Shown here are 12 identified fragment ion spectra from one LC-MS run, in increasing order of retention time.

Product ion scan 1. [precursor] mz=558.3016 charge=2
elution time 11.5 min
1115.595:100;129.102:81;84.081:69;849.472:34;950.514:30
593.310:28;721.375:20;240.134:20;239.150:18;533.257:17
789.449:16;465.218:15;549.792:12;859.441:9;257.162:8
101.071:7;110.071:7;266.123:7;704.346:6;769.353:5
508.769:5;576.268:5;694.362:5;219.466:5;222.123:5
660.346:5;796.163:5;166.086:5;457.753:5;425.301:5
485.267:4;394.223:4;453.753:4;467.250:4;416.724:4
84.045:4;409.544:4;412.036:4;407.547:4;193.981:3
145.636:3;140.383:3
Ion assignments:
prec: 1115.595
immonium K-NH3: 84.081
b7: 849.472
b8: 950.514
b5: 593.310
b6: 721.375
b2-NH3: 240.134
b2-H2O: 239.150
QAQH internal: 465.218
prec-NH3^2: 549.792
y7: 859.441
b2: 257.162
immonium Q: 101.071
immonium H: 110.071
b6-NH3: 704.346
y5: 660.346
y1: 166.086
HQK internal: 394.223
b8-NH3^2: 467.250
b7-NH3^2: 416.724
immonium Q-NH3: 84.045
First choice: KQAQHQKTF
Chance of being right: 0.99
Precursor error: +0.3 ppm
Matched intensity: 68%
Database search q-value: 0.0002
Protein match: Exocyst complex component 6 (EXOC6, Q8TAG9)
Residues the ladder does not order: K1-Q2, A3-Q4

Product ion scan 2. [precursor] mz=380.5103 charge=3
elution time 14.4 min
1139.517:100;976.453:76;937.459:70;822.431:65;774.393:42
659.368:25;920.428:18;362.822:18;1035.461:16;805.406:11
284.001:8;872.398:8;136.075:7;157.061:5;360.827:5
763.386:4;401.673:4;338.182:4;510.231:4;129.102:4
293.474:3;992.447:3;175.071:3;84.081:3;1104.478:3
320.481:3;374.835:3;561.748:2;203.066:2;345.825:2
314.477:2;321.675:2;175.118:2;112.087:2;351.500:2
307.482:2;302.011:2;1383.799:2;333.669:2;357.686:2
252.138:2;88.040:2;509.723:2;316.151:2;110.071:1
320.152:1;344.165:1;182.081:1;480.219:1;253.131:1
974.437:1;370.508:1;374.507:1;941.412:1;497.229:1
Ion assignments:
prec: 1139.517
y7: 937.459
y6: 822.431
y7-NH3: 920.428
y8-NH3: 1035.461
y6-NH3: 805.406
immonium Y: 136.075
b7^2: 401.673
y2: 338.182
y4: 510.231
a2: 175.071
prec-NH3^3: 374.835
b2: 203.066
immonium R-NH3: 112.087
y8^3: 351.500
y5^2: 333.669
immonium D: 88.040
b6^2: 344.165
y1: 182.081
prec-H2O^3: 374.507
b8-NH3: 941.412
First choice: SDDRRGDRY
Chance of being right: 0.99
Precursor error: -2.2 ppm
Matched intensity: 57%
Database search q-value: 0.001
Protein match: RNA-binding protein 5 (RBM5, P52756)
Residues the ladder does not order: none

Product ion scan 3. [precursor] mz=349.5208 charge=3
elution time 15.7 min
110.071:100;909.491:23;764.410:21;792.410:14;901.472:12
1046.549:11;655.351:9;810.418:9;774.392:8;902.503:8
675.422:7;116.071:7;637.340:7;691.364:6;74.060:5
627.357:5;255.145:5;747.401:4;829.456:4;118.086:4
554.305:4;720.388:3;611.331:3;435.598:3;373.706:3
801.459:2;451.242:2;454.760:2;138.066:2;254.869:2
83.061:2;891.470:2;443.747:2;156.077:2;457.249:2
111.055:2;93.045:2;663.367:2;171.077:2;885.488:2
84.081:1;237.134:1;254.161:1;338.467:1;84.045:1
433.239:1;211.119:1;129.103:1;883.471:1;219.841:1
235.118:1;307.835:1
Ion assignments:
immonium H: 110.071
y8: 909.491
b7: 792.410
prec: 1046.549
PRATQT internal: 655.351
b7-H2O: 774.392
b6: 691.364
immonium T: 74.060
y2: 255.145
y1: 118.086
PRATQ internal: 554.305
RATQ internal: 457.249
a6: 663.367
y2-H2O: 237.134
PR internal: 254.161
immonium Q-NH3: 84.045
b2: 235.118
First choice: HPRATQTHV
Chance of being right: 0.99
Precursor error: -1.1 ppm
Matched intensity: 60%
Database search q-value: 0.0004
Protein match: HEAT repeat-containing protein 5B (HEATR5B, Q9P2D3)
Residues the ladder does not order: R3-Q6

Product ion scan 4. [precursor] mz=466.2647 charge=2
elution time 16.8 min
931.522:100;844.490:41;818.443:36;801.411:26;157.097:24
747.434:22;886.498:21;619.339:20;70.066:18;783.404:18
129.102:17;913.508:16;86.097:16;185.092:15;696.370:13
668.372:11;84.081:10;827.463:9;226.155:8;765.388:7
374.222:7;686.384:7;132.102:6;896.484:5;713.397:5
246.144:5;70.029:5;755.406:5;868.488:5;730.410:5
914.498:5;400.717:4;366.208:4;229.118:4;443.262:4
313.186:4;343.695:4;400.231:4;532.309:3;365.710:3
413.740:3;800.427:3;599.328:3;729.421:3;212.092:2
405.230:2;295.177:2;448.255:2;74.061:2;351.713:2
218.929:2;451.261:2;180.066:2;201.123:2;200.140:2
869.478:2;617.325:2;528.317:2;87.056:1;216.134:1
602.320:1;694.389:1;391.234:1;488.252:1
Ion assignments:
prec: 931.522
y8: 844.490
a2: 157.097
y7: 747.434
y6: 619.339
immonium P: 70.066
b8-NH3: 783.404
immonium L/I: 86.097
b2: 185.092
b7-H2O: 668.372
immonium K-NH3: 84.081
y8-NH3: 827.463
PK internal: 226.155
y7^2: 374.222
b7: 686.384
y1: 132.102
y2: 246.144
y7-NH3: 730.410
b8^2: 400.717
y2-NH3: 229.118
b3: 313.186
b7^2: 343.695
y5: 532.309
y7-NH3^2: 365.710
y8-H2O^2: 413.740
b8: 800.427
y7-H2O: 729.421
b3-H2O: 295.177
immonium T: 74.061
b5: 528.317
immonium N: 87.056
KS internal: 216.134
y6-NH3: 602.320
First choice: SPKSKGTNL
Chance of being right: 0.99
Precursor error: +1.5 ppm
Matched intensity: 65%
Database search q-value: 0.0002
Protein match: Testis development-related protein (TDRP, Q86YL5)
Residues the ladder does not order: G6-T7

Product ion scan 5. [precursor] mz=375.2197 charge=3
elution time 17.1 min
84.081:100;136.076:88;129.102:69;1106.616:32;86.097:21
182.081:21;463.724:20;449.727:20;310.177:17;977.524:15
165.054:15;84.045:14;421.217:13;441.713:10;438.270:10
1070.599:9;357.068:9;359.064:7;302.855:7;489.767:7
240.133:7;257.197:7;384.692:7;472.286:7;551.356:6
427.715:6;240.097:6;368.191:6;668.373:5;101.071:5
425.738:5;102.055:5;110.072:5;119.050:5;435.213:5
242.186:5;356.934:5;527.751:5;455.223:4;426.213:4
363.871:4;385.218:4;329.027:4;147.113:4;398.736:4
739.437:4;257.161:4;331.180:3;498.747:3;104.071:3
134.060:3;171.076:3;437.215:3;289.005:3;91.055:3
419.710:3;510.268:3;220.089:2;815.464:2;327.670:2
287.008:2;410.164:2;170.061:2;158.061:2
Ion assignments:
immonium K-NH3: 84.081
immonium Y: 136.076
immonium L/I: 86.097
y1: 182.081
y2: 310.177
immonium Q-NH3: 84.045
y3: 438.270
y8-NH3^2: 489.767
b2-NH3: 240.133
y4: 551.356
b3-NH3: 368.191
b6-H2O: 668.373
immonium Q: 101.071
y7-NH3^2: 425.738
b4-NH3: 455.223
b3: 385.218
b7-H2O^2: 398.736
y6: 739.437
b2: 257.161
First choice: KQQSTLKKY
Chance of being right: 0.99
Precursor error: -2.2 ppm
Matched intensity: 48%
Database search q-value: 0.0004
Protein match: Nucleolar complex protein 3 homolog (NOC3L, Q8WTT2)
Residues the ladder does not order: K1-Q2, S4-T5

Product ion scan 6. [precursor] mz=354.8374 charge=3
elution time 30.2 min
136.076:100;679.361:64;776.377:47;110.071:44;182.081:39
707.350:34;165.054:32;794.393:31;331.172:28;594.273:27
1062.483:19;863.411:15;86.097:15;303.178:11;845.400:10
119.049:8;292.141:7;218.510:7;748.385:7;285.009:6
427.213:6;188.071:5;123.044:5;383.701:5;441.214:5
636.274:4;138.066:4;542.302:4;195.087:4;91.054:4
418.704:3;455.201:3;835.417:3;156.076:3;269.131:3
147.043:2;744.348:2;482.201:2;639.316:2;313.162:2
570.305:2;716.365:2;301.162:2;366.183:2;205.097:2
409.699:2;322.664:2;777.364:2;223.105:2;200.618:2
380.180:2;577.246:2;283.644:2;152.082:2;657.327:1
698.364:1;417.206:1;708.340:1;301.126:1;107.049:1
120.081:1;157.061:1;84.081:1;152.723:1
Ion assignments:
immonium Y: 136.076
a6: 679.361
b7-H2O: 776.377
immonium H: 110.071
y1: 182.081
b6: 707.350
b7: 794.393
b5: 594.273
b8-H2O: 863.411
immonium L/I: 86.097
b8^2: 441.214
b4^2: 269.131
b7-NH3: 777.364
b5-NH3: 577.246
First choice: HQRDGLSSY
Chance of being right: 0.99
Precursor error: +1.3 ppm
Matched intensity: 64%
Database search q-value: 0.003
Protein match: Aryl hydrocarbon receptor nuclear translocator 2 (ARNT2, Q9HBZ2)
Residues the ladder does not order: H1-D4

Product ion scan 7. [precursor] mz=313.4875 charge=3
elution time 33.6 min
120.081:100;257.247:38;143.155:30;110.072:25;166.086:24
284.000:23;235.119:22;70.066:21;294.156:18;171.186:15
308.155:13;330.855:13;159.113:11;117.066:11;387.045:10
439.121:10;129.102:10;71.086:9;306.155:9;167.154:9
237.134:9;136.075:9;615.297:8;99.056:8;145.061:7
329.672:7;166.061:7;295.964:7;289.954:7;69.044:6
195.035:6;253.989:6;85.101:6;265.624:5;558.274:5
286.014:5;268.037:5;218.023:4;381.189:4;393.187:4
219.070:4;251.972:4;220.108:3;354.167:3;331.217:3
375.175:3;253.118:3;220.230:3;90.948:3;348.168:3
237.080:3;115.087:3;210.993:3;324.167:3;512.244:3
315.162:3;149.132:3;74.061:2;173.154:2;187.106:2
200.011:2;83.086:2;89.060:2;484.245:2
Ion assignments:
immonium F: 120.081
immonium H: 110.072
y1: 166.086
immonium P: 70.066
b6^2: 308.155
a2: 117.066
PHA internal: 306.155
b6: 615.297
b2: 145.061
y5: 558.274
b4: 381.189
PHAS internal: 393.187
y2: 253.118
y6^2: 348.168
SVH internal: 324.167
First choice: GSVHPHASF
Chance of being right: 0.99
Precursor error: +0.1 ppm
Matched intensity: 39%
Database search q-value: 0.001
Protein match: H2.0-like homeobox protein (HLX, Q14774)
Residues the ladder does not order: G1-S2, P5-H6

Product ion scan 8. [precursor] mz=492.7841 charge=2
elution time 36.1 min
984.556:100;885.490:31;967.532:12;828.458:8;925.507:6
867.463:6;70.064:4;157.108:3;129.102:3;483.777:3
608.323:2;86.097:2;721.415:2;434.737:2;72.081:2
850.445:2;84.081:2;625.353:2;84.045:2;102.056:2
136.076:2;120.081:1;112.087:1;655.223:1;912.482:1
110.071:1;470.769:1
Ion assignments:
prec: 984.556
y8: 828.458
b8: 867.463
immonium P: 70.064
prec-H2O^2: 483.777
b6-NH3: 608.323
immonium L/I: 86.097
b7-NH3: 721.415
immonium V: 72.081
b8-NH3: 850.445
b6: 625.353
immonium E-H2O: 84.045
immonium E: 102.056
immonium R-NH3: 112.087
First choice: RPTGGRLEV
Chance of being right: 0.90
Precursor error: +2.5 ppm
Matched intensity: 67%
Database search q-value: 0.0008
Protein match: Coiled-coil and C2 domain-containing protein 1A (CC2D1A, Q6P1N0)
Residues the ladder does not order: P2-R6, L7-E8

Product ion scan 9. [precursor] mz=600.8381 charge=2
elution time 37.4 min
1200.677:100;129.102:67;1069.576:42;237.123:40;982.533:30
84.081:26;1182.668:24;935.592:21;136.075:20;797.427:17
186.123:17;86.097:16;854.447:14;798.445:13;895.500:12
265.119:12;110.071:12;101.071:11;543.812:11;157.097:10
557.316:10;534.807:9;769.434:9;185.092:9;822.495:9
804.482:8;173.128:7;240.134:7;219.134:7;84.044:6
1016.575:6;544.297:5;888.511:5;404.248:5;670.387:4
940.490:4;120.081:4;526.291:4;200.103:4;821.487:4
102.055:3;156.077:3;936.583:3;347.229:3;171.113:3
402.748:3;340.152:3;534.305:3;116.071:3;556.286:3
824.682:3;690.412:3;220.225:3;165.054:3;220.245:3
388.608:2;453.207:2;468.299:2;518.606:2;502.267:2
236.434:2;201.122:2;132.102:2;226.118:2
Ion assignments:
b11: 1069.576
b10: 982.533
immonium K-NH3: 84.081
b8: 797.427
immonium L/I: 86.097
b9: 854.447
immonium Q: 101.071
a2: 157.097
y11^2: 557.316
a8: 769.434
b2: 185.092
y2: 219.134
immonium Q-NH3: 84.044
y10: 1016.575
y4: 404.248
b11-H2O^2: 526.291
y3: 347.229
b5: 556.286
y2-H2O: 201.122
y1: 132.102
First choice: SPQSRAGIGKSL
Chance of being right: 0.99
Precursor error: -0.5 ppm
Matched intensity: 33%
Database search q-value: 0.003
Protein match: Protein TANC1 (TANC1, Q9C0D5)
Residues the ladder does not order: Q3-R5, A6-I8

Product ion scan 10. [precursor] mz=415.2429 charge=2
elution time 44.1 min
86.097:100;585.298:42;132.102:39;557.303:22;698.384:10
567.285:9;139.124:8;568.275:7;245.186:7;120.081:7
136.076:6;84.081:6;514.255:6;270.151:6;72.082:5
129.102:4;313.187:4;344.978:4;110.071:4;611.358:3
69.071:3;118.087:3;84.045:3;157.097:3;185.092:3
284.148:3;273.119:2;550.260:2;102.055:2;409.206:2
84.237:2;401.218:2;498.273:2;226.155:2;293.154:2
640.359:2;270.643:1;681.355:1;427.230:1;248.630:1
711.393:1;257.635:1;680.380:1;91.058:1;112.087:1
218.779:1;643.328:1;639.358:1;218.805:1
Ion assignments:
immonium L/I: 86.097
b6: 585.298
y1: 132.102
a6: 557.303
b7: 698.384
b6-H2O: 567.285
b6-NH3: 568.275
y2: 245.186
immonium K-NH3: 84.081
b3: 313.187
a2: 157.097
b2: 185.092
b6-H2O^2: 284.148
NSA internal: 273.119
PK internal: 226.155
b6^2: 293.154
b7-NH3: 681.355
b4: 427.230
b5-H2O^2: 248.630
b5^2: 257.635
First choice: SPKNSAIL
Chance of being right: 0.95
Precursor error: +0.9 ppm
Matched intensity: 76%
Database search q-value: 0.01
Protein match: Centromere protein F (CENPF, P49454)
Residues the ladder does not order: S1-P2

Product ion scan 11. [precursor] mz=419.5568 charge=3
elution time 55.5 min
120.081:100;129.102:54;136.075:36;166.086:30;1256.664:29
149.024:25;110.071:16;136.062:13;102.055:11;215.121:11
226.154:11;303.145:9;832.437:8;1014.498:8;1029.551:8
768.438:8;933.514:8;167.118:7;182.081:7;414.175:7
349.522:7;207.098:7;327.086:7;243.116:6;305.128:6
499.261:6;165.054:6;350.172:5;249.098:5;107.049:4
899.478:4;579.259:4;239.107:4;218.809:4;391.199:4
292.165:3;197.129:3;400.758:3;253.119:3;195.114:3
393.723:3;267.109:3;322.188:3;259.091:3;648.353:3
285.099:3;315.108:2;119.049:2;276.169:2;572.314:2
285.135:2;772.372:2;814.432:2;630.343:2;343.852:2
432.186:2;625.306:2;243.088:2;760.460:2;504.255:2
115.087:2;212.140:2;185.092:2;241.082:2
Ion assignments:
immonium F: 120.081
y1: 166.086
prec: 1256.664
b2-NH3: 243.116
y8^2: 499.261
y3: 350.172
y2: 253.119
PKFKM[+15.9949] internal: 648.353
y6: 772.372
y5: 625.306
b6: 760.460
First choice: KMPKFKM[+15.9949]PSF
Chance of being right: 0.99
Precursor error: +2.3 ppm
Matched intensity: 34%
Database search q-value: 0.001
Protein match: Protein AHNAK2 (AHNAK2, Q8IVF2)
Residues the ladder does not order: K1-M2, P3-K4

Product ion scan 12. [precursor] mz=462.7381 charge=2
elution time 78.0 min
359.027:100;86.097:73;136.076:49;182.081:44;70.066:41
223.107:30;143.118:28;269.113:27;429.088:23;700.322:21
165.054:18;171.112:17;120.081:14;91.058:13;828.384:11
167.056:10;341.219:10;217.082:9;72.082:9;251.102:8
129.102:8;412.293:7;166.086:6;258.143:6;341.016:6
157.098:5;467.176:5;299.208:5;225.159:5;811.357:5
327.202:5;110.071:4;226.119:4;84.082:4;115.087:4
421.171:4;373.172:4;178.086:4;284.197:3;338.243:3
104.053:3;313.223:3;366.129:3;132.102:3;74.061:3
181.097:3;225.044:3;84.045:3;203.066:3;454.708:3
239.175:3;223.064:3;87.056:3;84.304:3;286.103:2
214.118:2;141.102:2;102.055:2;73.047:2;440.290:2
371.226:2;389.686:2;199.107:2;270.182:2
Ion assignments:
immonium L/I: 86.097
immonium Y: 136.076
y1: 182.081
a2: 143.118
y2: 269.113
b2: 171.112
b4: 341.219
immonium V: 72.082
y2-H2O: 251.102
a5: 412.293
GVT internal: 258.143
y4-H2O: 467.176
GVTD internal: 373.172
b3: 284.197
a4: 313.223
y3-H2O: 366.129
immonium T: 74.061
b5: 440.290
IGVT internal: 371.226
IGV internal: 270.182
First choice: GLIGVTDSY
Chance of being right: 0.99
Precursor error: +1.8 ppm
Matched intensity: 43%
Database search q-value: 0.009
Protein match: E3 ubiquitin-protein ligase TRIM32 (TRIM32, Q13049)
Residues the ladder does not order: G1-L2, T6-D7

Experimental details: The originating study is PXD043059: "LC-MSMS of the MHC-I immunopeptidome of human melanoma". The material is from Homo sapiens. The sample: extract: MHC class I immunoprecipitated peptides. Keep in mind that nobody digested this sample with a protease before measuring it. Data were collected on orbitrap.